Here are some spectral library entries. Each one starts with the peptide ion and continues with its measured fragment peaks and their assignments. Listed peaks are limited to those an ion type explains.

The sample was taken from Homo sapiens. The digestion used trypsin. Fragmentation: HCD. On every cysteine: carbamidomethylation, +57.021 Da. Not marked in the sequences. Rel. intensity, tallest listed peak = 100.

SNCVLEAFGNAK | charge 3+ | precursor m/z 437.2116
102.06 : 42 (Imm-E)
120.08 : 100 (Imm-F)
129.10 : 32 (y1-H2O)
130.09 : 16 (y1-NH3)
133.04 : 19 (Imm-C(cam))
147.11 : 32 (y1)
172.07 : 11 (int GN)
201.12 : 32 (y2-NH3)
202.08 : 14 (b2)
218.15 : 23 (y2)
243.13 : 12 (int LE)
260.11 : 15 (int CV)
268.64 : 22 (y5²⁺)
315.16 : 10 (y3-NH3)
319.14 : 17 (int FGN)
332.19 : 9 (y3)
362.11 : 43 (b3)
389.21 : 93 (y4)
461.18 : 31 (b4)
536.28 : 79 (y5)
607.32 : 55 (y6)
718.35 : 13 (y7-H2O)
736.36 : 19 (y7)
Confidence in the match: 99%